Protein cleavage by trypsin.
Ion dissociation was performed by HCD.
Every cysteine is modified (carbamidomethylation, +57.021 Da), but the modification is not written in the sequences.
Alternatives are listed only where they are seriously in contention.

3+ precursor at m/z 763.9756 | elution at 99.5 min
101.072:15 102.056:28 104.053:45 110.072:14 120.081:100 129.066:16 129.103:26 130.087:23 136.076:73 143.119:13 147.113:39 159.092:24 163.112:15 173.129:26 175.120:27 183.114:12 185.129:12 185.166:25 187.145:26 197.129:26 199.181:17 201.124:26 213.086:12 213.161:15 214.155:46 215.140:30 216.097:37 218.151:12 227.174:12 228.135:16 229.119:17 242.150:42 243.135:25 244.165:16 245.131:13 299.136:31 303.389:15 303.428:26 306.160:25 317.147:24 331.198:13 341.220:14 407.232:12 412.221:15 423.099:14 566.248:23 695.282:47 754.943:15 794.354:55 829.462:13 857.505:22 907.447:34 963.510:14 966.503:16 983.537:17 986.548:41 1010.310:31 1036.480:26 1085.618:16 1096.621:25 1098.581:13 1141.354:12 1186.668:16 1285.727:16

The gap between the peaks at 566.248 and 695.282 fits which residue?
Observed 129.034, residue mass 129.043, matched to glutamate (E).

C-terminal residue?
Arginine (R).

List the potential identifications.
CDM[Oxidation]VDDEEMLELVEMEMR - 99%

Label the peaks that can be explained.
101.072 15 unknown
102.056 28 imm E
104.053 45 imm M
110.072 14 unknown
120.081 100 unknown
129.066 16 unknown
129.103 26 unknown
130.087 23 unknown
136.076 73 unknown
143.119 13 unknown
147.113 39 unknown
159.092 24 unknown
163.112 15 unknown
173.129 26 unknown
175.120 27 y1+
183.114 12 unknown
185.129 12 unknown
185.166 25 unknown
187.145 26 unknown
197.129 26 unknown
199.181 17 unknown
201.124 26 unknown
213.086 12 unknown
213.161 15 unknown
214.155 46 unknown
215.140 30 unknown
216.097 37 unknown
218.151 12 unknown
227.174 12 unknown
228.135 16 unknown
229.119 17 unknown
242.150 42 unknown
243.135 25 unknown
244.165 16 unknown
245.131 13 unknown
299.136 31 unknown
303.389 15 unknown
303.428 26 unknown
306.160 25 y2+
317.147 24 unknown
331.198 13 unknown
341.220 14 unknown
407.232 12 unknown
412.221 15 unknown
423.099 14 b3+
566.248 23 y4+
695.282 47 y5+
754.943 15 unknown
794.354 55 y6+
829.462 13 unknown
857.505 22 unknown
907.447 34 y7+
963.510 14 unknown
966.503 16 unknown
983.537 17 unknown
986.548 41 unknown
1010.310 31 b8+
1036.480 26 y8+
1085.618 16 unknown
1096.621 25 unknown
1098.581 13 unknown
1141.354 12 b9+
1186.668 16 unknown
1285.727 16 unknown

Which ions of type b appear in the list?
b3, b8 and b9.

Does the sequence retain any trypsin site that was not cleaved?
None present.